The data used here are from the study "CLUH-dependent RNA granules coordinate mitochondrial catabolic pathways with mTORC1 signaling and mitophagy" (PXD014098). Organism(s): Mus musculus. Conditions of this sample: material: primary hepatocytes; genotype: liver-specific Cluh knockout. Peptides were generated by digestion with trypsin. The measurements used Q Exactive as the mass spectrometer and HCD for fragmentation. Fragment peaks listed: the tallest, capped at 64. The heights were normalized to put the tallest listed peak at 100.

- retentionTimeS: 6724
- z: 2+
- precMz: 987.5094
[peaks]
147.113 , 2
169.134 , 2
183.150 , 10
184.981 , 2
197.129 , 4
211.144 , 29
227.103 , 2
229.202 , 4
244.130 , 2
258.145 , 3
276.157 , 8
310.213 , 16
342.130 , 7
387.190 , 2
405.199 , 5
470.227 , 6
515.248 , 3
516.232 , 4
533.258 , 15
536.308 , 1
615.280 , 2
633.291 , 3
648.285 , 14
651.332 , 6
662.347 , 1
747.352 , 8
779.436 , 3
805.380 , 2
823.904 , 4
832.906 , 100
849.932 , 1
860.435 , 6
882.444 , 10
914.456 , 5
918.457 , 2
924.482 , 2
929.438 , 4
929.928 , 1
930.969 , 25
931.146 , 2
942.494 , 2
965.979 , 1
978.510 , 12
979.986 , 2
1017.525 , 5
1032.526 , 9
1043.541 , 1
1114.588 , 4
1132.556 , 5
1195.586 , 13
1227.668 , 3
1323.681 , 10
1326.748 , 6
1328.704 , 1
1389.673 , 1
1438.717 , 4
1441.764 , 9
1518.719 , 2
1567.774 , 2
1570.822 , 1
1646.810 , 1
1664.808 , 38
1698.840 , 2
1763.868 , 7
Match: IPVPEDKYTALVDQEEK, probability 0.99
Formula: C88H140N20O31
Monoisotopic mass: 1972.9993 Da
Error: +2.5 ppm
Intensity explained: 92%
Backbone bonds with an ion: 16 of 16
From protein: ATP synthase peripheral stalk subunit d, mitochondrial (Atp5pd, Q9DCX2)
Species: Mus musculus
Precursor neutral mass: 1973.004 Da
Order not fixed by the main ion series: none
Peak identities: y1 (147.113), internal PV-CO (169.134), a2 (183.150), internal PV (197.129), b2 (211.144), internal PE (227.103), internal DK (244.130), y2-H2O (258.145), y2 (276.157), b3 (310.213), internal PED (342.130), y3-H2O (387.190), y3 (405.199), internal PEDK (470.227), y4-H2O (515.248), y4-NH3 (516.232), y4 (533.258), b5 (536.308), internal PEDKY (633.291), y5 (648.285), b6 (651.332), y11++ (662.347), y6 (747.352), b7 (779.436), y14-H2O++ (823.904), y14++ (832.906), b15++ (849.932), y7 (860.435), y15++ (882.444), b16++ (914.456), b8-H2O (924.482), y16++ (930.969), b8 (942.494), parent-H2O++ (978.510), y9 (1032.526), b9 (1043.541), b10 (1114.588), y10 (1195.586), b11 (1227.668), y11 (1323.681), b12 (1326.748), y12 (1438.717), b13 (1441.764), y13 (1567.774), y14-H2O (1646.810), y14 (1664.808), b15 (1698.840), y15 (1763.868)